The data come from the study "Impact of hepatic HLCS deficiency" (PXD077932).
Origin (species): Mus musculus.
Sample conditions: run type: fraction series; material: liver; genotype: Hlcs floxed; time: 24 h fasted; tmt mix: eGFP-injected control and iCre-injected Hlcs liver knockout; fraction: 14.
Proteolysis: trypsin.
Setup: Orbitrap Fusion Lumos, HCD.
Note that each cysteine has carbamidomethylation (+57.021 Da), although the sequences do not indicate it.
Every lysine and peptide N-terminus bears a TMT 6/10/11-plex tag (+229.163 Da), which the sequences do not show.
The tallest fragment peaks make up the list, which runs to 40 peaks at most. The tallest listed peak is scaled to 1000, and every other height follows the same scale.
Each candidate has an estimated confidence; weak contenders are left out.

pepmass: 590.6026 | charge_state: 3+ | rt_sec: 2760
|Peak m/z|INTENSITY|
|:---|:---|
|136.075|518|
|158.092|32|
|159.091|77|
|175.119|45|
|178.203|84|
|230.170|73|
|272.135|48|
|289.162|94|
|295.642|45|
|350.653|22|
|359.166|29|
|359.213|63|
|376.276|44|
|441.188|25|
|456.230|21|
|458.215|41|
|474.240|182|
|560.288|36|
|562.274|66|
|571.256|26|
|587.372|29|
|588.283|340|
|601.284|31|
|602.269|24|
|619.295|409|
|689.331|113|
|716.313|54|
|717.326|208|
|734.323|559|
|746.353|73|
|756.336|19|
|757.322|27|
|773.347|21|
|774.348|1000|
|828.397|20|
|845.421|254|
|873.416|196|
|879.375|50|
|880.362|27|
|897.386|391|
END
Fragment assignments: y1+ (175.119); y3+ (289.162); y5+ (562.274); y6+ (619.295); y7+ (734.323); y8+ (897.386); b1+ (359.213); b2+ (474.240); b3+ (588.283); b4+ (717.326); b5+ (774.348); b6+ (873.416); y1-NH3+ (158.092); y3-NH3+ (272.135); y4-NH3+ (458.215); y6-H2O+ (601.284); y6-NH3+ (602.269); y7-H2O+ (716.313); y8-H2O+ (879.375); y8-NH3+ (880.362); b2-H2O+ (456.230); b3-NH3+ (571.256); b5-H2O+ (756.336); b5-NH3+ (757.322); a3+ (560.288); a4+ (689.331); a5+ (746.353); a6+ (845.421); Y immonium (136.075); W immonium (159.091); intact tag (230.170)
Best match: EDNEGVYN[Deamidated]GSWGGR (firm, 99%)
Precursor error: +0.2 ppm; Share of listed intensity explained: 94%; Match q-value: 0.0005; Protein: Alpha-aminoadipic semialdehyde dehydrogenase (Aldh7a1, Q9DBF1); Protein positions: 49-62; Organism: Mus musculus; Order not fixed by the main ion series: S10-W11